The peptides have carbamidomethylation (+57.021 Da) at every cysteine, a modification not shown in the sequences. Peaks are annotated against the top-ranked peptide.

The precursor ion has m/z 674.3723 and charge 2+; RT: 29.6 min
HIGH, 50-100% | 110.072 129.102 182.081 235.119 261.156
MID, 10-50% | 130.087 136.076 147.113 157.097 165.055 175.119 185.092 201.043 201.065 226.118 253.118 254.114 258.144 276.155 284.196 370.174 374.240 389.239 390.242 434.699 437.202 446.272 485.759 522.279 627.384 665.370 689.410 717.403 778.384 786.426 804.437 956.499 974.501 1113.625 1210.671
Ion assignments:
147.113 → y(1) +K
261.156 → y(2) +N
374.240 → y(3) +I
627.384 → y(6) +GPV
1113.625 → y(11)
1210.671 → y(12) +P
235.119 → b(2) +HP
778.384 → b(8)
974.501 → b(10) +PV
129.102 → y(1)-H2O
130.087 → y(1)-NH3
956.499 → b(10)-H2O
665.370 → p-H2O++
370.174 → PSGQ internal
110.072 → imm. H
Suggested sequence: HPSGQTLGPVINK
Reliability: high, 99%
Competing matches: -
Monoisotopic mass: 1346.7306 Da; Intensity explained: 48%; Backbone bonds with an ion: 7 of 12; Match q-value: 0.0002; Taxon: Tenebrio molitor

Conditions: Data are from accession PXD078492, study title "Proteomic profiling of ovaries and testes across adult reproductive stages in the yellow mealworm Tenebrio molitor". Organism of origin: Tenebrio molitor. The proteins were cleaved with trypsin. How were the spectra acquired? On Q Exactive HF, using HCD.